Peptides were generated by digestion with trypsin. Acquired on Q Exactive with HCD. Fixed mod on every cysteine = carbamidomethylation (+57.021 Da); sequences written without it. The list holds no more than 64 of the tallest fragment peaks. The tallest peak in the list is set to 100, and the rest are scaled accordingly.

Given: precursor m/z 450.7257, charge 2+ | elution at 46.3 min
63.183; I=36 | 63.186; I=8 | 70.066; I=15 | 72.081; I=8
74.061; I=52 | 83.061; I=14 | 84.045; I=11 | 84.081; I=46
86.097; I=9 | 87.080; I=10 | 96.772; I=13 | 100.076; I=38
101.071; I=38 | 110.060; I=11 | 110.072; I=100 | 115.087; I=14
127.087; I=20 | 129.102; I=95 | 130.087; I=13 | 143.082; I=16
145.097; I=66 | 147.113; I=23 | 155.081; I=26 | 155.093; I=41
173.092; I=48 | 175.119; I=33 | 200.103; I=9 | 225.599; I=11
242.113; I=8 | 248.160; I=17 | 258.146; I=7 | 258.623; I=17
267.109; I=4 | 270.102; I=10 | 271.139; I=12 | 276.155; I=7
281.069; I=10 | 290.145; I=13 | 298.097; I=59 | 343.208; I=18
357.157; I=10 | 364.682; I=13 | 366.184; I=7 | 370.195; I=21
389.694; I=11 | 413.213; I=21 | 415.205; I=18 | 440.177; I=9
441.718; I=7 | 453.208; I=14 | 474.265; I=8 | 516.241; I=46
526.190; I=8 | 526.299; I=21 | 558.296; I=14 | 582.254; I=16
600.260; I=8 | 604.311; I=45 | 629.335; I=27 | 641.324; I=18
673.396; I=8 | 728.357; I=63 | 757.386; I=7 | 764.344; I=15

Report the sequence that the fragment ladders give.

Precursor at m/z 450.7257 and 2+, hence neutral mass 899.437 Da.

y ladder as read from the C-terminus, with water plus a proton (19.018) as the base:
y1 147.113: +128.095 = K
y2 276.155: +129.042 = E
y3 413.213: +137.058 = H
y4 526.299: +113.086 = L/I
y5 641.324: +115.025 = D
y6 728.357: +87.033 = S
From the last y ion up to MH+: 172.09 = a gap that could be A + T

So far the sequence reads (172.09 Da)SDLHEK, with masses in place of the unread parts. L = Leu or Ile.

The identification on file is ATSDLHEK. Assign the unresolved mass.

AT accounts for the 172.09 gap (calc. 172.085).
Peptide mass: 899.435 Da (calculated).

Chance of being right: 99%
Fragment assignments: 147.113 y1 | 276.155 y2 | 413.213 y3 | 526.299 y4 | 641.324 y5 | 728.357 y6 | 364.682 y6++ | 415.205 y7++ | 173.092 b2 | 129.102 y1-H2O | 130.087 y1-NH3 | 258.146 y2-H2O | 155.081 b2-H2O | 242.113 b3-H2O | 145.097 a2 | 441.718 p-H2O++ | 453.208 int(SDLH) | 74.061 imm T | 84.045 imm E-H2O | 84.081 imm K-NH3 | 86.097 imm L/I | 110.072 imm H